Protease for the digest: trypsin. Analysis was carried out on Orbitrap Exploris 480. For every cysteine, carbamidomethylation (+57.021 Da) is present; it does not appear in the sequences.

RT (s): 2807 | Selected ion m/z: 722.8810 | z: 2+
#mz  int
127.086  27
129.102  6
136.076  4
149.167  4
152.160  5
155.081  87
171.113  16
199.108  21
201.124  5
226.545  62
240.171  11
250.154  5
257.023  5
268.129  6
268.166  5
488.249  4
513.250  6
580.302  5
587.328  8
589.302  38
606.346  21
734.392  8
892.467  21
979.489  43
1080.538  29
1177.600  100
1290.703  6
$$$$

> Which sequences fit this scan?
GPIPTSGTFVNQAR
Probability correct: 99%
Runners-up: none

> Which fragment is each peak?
y4 (488.249), y5 +V (587.328), y6 +F (734.392), y8 +GT (892.467), y9 +S (979.489), y10 +T (1080.538), y11 +P (1177.600), y11++ (589.302), y12 +I (1290.703), b2 +GP (155.081), b3 +I (268.166), y11-H2O++ (580.302), b3-H2O (250.154), a2 (127.086), a3 (240.171), internal-PT-CO (171.113), internal-PT (199.108)

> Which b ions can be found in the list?
b2 and b3.

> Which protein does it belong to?
Putative multifunctional beta-oxidation protein (DAEQUDRAFT_722281, A0A165TAK3, Daedalea quercina), residues 701 to 714.